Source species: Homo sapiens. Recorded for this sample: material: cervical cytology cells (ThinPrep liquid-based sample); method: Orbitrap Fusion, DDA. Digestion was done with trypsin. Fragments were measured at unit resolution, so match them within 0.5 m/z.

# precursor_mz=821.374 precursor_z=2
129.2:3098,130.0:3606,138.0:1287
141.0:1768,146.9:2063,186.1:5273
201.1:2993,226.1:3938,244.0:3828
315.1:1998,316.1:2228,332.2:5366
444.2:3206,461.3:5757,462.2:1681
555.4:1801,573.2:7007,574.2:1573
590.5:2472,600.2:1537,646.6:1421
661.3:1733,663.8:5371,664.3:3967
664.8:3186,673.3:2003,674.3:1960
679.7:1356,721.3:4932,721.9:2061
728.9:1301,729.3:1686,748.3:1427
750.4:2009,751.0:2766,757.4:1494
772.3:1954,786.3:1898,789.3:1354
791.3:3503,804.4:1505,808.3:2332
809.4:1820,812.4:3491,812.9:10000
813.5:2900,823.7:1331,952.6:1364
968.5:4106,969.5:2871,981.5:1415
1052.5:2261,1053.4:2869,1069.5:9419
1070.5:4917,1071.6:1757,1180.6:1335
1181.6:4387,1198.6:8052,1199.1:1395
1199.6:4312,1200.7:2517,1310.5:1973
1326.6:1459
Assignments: no ion series assigned
Match: unidentified
Neutral mass: 1640.733 Da